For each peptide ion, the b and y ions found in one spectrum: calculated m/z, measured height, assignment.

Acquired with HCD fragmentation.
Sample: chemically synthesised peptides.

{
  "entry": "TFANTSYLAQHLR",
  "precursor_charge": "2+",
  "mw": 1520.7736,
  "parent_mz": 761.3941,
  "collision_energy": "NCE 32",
  "peakList": [[175.119, 24, "y1"], [249.123, 85, "b2"], [288.203, 14, "y2"], [320.160, 27, "b3"], [425.262, 32, "y3"], [434.203, 11, "b4"], [450.756, 3, "y7^2"], [494.272, 9, "y8^2"], [535.251, 5, "b5"], [544.796, 7, "y9^2"], [553.320, 33, "y4"], [601.817, 13, "y10^2"], [624.358, 70, "y5"], [637.336, 19, "y11^2"], [710.870, 4, "y12^2"], [737.442, 63, "y6"], [900.505, 68, "y7"], [987.537, 100, "y8"], [1088.585, 58, "y9"], [1202.628, 56, "y10"], [1273.665, 60, "y11"], [1347.669, 2, "b12"]]
}

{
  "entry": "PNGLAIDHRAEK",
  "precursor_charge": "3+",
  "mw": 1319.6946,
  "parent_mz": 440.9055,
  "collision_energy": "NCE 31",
  "peakList": [[147.113, 77, "y1"], [212.103, 30, "b2"], [269.124, 17, "b3"], [276.155, 7, "y2"], [320.680, 100, "y5^2"], [347.193, 7, "y3"], [378.193, 11, "y6^2"], [382.208, 13, "b4"], [434.735, 18, "y7^2"], [453.246, 15, "b5"], [470.254, 52, "y8^2"], [503.294, 18, "y4"], [526.796, 12, "y9^2"], [555.307, 56, "y10^2"], [612.328, 75, "y11^2"], [640.353, 50, "y5"], [681.357, 23, "b7"], [755.379, 41, "y6"], [868.464, 18, "y7"], [939.501, 28, "y8"]]
}

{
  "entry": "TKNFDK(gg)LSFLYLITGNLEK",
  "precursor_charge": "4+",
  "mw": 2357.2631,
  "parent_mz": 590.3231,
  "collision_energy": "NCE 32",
  "peakList": [[147.113, 6, "y1"], [230.150, 9, "b2"], [276.155, 6, "y2"], [331.179, 6, "y6^2"], [344.193, 3, "b3"], [387.721, 4, "y7^2"], [389.239, 5, "y3"], [491.261, 3, "b4"], [503.282, 6, "y4"], [560.304, 38, "y5"], [598.309, 10, "b9^2"], [606.288, 10, "b5"], [654.851, 18, "b10^2"], [661.352, 100, "y6"], [736.383, 21, "b11^2"], [774.436, 48, "y7"], [792.925, 7, "b12^2"], [848.426, 6, "b6"], [887.520, 17, "y8"], [961.510, 11, "b7"], [1048.542, 5, "b8"], [1050.583, 4, "y9"], [1195.611, 4, "b9"], [1308.695, 4, "b10"]]
}

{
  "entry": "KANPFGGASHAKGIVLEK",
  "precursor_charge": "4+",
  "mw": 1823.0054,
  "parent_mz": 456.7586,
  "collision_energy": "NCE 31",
  "peakList": [[147.113, 11, "y1"], [200.139, 2, "b2"], [276.155, 9, "y2"], [279.655, 1, "b5^2"], [308.166, 1, "b6^2"], [314.182, 29, "b3"], [361.217, 1, "y10^3"], [389.239, 10, "y3"], [403.903, 3, "y12^3"], [411.235, 55, "b4"], [422.910, 3, "y13^3"], [488.308, 5, "y4"], [497.806, 7, "y9^2"], [504.284, 5, "y15^3"], [541.322, 8, "y10^2"], [558.303, 2, "b5"], [576.840, 5, "y11^2"], [605.351, 13, "y12^2"], [612.318, 1, "b13^2"], [615.325, 1, "b6"], [633.862, 100, "y13^2"], [658.413, 5, "y6"], [672.346, 1, "b7"], [707.396, 5, "y14^2"], [786.508, 5, "y7"], [857.545, 6, "y8"], [994.604, 2, "y9"]]
}

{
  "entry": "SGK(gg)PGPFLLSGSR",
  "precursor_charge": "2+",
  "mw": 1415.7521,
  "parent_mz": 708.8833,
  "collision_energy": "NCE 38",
  "peakList": [[175.119, 3, "y1"], [319.172, 2, "y3"], [387.199, 44, "b3"], [406.204, 6, "y4"], [438.751, 2, "y8^2"], [515.788, 4, "y10^2"], [519.289, 6, "y5"], [632.373, 6, "y6"], [779.441, 3, "y7"], [876.494, 9, "y8"], [933.515, 13, "y9"], [1030.568, 100, "y10"]]
}

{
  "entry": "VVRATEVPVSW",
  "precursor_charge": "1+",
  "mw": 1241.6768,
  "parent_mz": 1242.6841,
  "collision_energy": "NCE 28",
  "peakList": [[199.144, 2, "b2"], [292.129, 13, "y2"], [355.245, 30, "b3"], [426.282, 8, "b4"], [488.250, 61, "y4"], [527.330, 7, "b5"], [587.319, 10, "y5"], [656.373, 100, "b6"], [755.441, 70, "b7"], [951.562, 12, "b9"], [1038.594, 39, "b10"], [1044.547, 5, "y9"]]
}

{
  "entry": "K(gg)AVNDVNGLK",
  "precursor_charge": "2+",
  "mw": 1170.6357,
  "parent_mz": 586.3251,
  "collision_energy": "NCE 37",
  "peakList": [[147.113, 33, "y1"], [260.197, 11, "y2"], [314.182, 28, "b2"], [317.218, 36, "y3"], [371.198, 2, "b6^2"], [413.251, 34, "b3"], [428.220, 8, "b7^2"], [431.261, 56, "y4"], [456.730, 3, "b8^2"], [527.294, 4, "b4"], [530.330, 37, "y5"], [642.321, 17, "b5"], [645.357, 27, "y6"], [741.389, 13, "b6"], [759.400, 68, "y7"], [855.432, 3, "b7"], [858.468, 100, "y8"], [912.453, 17, "b8"], [929.505, 68, "y9"]]
}

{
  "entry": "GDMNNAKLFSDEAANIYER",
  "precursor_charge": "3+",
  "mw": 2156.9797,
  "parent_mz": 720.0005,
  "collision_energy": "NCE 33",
  "peakList": [[173.056, 5, "b2"], [175.119, 31, "y1"], [304.096, 2, "b3"], [304.162, 16, "y2"], [418.139, 2, "b4"], [467.225, 69, "y3"], [532.182, 5, "b5"], [580.309, 35, "y4"], [597.266, 2, "b11^2"], [603.219, 11, "b6"], [661.788, 4, "b12^2"], [694.352, 88, "y5"], [731.314, 5, "b7"], [765.389, 100, "y6"], [778.391, 7, "y13^2"], [813.910, 4, "y14^2"], [836.426, 67, "y7"], [844.398, 21, "b8"], [870.931, 2, "y15^2"], [927.953, 2, "y16^2"], [965.469, 20, "y8"], [991.467, 11, "b9"], [993.473, 4, "y17^2"], [1078.499, 2, "b10"], [1080.496, 20, "y9"], [1167.528, 23, "y10"], [1193.526, 9, "b11"], [1314.596, 11, "y11"], [1322.568, 2, "b12"], [1427.680, 7, "y12"]]
}

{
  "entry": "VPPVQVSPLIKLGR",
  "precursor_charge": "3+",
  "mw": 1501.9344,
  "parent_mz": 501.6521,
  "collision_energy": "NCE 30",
  "peakList": [[197.128, 49, "b2"], [232.140, 6, "y2"], [345.224, 10, "y3"], [398.774, 10, "y7^2"], [473.319, 8, "y4"], [555.853, 22, "y10^2"], [586.404, 10, "y5"], [605.388, 16, "y11^2"], [653.914, 100, "y12^2"], [702.440, 20, "y13^2"], [796.540, 20, "y7"], [883.572, 22, "y8"], [982.641, 12, "y9"], [1110.699, 12, "y10"]]
}

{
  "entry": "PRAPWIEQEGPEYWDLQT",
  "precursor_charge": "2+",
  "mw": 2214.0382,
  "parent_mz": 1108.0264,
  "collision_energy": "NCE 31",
  "peakList": [[120.066, 5, "y1"], [248.124, 42, "y2"], [254.161, 46, "b2"], [325.198, 31, "b3"], [361.208, 11, "y3"], [476.235, 3, "y4"], [582.793, 3, "b10^2"], [608.330, 34, "b5"], [631.320, 3, "b11^2"], [662.314, 6, "y5"], [695.841, 38, "b12^2"], [721.414, 60, "b6"], [777.373, 34, "b13^2"], [850.457, 55, "b7"], [870.412, 14, "b14^2"], [927.926, 100, "b15^2"], [978.516, 34, "b8"], [984.468, 28, "b16^2"], [1048.497, 17, "b17^2"], [1051.473, 9, "y8"], [1107.558, 66, "b9"], [1164.580, 37, "b10"], [1390.675, 45, "b12"], [1553.738, 25, "b13"], [1739.818, 6, "b14"], [1854.845, 14, "b15"], [1967.929, 3, "b16"]]
}